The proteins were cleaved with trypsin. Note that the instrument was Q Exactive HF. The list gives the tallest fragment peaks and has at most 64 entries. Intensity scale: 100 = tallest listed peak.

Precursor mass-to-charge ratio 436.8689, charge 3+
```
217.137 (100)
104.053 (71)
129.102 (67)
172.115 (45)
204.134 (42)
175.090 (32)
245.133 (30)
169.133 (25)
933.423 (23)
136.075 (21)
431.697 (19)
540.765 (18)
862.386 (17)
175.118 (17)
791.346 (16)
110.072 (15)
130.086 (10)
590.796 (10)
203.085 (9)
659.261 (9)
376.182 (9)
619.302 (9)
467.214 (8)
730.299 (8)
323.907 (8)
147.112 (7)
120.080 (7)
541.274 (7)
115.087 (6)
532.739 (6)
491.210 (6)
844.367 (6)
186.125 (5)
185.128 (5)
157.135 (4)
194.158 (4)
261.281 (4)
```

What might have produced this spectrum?
MLMAAGDKDGDGK (confidence 99%)

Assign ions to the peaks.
[(104.053, "M immonium"), (129.102, "y1-H2O"), (130.086, "y1-NH3"), (147.112, "y1"), (175.090, "internal MA-CO"), (186.125, "y2-H2O"), (203.085, "internal MA"), (204.134, "y2"), (217.137, "a2"), (245.133, "b2"), (376.182, "y4"), (431.697, "y9(2+)"), (467.214, "b9(2+)"), (491.210, "y5"), (532.739, "y11(2+)"), (619.302, "y6"), (791.346, "y8"), (844.367, "y9-H2O"), (862.386, "y9"), (933.423, "b9")]

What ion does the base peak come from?
m/z 217.137 represents a2, namely the first 2 residues (ML), charge 1+, minus CO.

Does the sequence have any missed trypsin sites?
1 altogether: after K8.